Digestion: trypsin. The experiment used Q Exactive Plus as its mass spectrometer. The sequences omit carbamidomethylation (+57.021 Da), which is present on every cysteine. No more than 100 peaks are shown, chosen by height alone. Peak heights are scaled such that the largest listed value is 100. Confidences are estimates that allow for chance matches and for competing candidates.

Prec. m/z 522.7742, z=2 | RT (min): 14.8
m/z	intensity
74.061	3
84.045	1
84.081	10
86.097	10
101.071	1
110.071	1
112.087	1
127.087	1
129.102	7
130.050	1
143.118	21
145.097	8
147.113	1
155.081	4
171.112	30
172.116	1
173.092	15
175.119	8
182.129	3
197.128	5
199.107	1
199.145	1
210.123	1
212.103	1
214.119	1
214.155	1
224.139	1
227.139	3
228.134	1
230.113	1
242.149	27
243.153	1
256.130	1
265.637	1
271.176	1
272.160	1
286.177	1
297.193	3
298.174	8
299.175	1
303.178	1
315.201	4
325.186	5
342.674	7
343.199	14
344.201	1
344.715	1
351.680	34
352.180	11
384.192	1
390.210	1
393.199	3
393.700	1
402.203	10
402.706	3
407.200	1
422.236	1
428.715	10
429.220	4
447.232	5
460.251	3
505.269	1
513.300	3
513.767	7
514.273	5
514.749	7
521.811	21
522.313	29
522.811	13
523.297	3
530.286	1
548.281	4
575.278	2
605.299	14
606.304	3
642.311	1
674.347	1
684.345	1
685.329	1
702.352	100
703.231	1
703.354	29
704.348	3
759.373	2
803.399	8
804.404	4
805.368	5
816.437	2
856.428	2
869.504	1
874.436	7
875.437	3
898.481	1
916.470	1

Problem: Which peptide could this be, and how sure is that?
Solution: GLATPGTGSAGR
Probability: 99%

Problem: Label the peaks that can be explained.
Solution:
mz,ion
702.352,y8
351.680,y8++
171.112,b2
703.354,y8 isotope
242.149,b3
143.118,a2
173.092,internal AT
343.199,b4
605.299,y7
352.180,y8++ isotope
428.715,y10-H2O++
402.203,y9++
86.097,L/I immonium
803.399,y9
175.119,y1
145.097,internal AT-CO
342.674,y8-H2O++
874.436,y10
513.767,prec-H2O++
447.232,y5
514.273,prec-H2O++ isotope
325.186,b4-H2O
315.201,a4
155.081,internal PG
804.404,y9 isotope
429.220,y10-H2O++ isotope
548.281,y6
402.706,y9++ isotope
606.304,y7 isotope
74.061,T immonium
393.199,y9-H2O++
875.437,y10 isotope
856.428,y10-H2O
224.139,b3-H2O
685.329,y8-NH3
127.087,internal PG-CO
344.201,b4 isotope
243.153,b3 isotope
684.345,y8-H2O
172.116,b2 isotope
303.178,y3
214.155,a3
422.236,b5-H2O
390.210,y4
393.700,y9-H2O++ isotope
265.637,y6-H2O++
199.107,internal TP
256.130,internal TPG
286.177,internal LAT
112.087,R-NH3 immonium

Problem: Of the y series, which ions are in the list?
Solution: y1, y3, y4, y5, y6, y7, y8, y9 and y10.

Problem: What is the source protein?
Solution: Uncharacterized protein (NEZAVI_LOCUS6971, A0A9P0H836), residues 244 to 255.

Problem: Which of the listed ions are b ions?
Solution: b2, b3 and b4.